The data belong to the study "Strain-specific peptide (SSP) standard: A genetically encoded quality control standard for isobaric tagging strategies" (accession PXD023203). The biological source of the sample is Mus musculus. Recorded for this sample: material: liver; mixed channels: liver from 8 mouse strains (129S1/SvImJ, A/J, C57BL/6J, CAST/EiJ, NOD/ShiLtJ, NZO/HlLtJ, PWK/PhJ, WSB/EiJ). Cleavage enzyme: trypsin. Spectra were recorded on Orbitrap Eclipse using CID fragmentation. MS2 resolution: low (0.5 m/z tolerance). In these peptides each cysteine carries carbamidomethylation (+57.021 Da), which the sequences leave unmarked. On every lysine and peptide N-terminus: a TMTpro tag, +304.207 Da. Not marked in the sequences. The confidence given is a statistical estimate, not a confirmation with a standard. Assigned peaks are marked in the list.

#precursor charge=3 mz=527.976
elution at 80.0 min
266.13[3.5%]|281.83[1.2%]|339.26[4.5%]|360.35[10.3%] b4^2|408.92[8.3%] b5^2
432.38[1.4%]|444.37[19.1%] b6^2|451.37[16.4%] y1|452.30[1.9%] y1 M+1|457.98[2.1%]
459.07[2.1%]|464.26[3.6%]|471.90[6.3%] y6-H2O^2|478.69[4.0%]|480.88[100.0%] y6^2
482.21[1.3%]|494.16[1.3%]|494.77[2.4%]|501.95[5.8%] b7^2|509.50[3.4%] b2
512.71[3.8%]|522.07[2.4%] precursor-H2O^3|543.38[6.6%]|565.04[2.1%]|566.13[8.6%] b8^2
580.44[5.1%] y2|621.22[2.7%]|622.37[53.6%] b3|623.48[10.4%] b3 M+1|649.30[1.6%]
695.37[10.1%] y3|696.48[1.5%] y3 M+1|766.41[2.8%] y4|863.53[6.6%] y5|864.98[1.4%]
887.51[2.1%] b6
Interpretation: GFLPPAS(fo)EK, 0.90
Modified residues: formylation on S7
Formula: C61[13C]14H118N12[15N]4O20
Cleavages seen: 7 of 8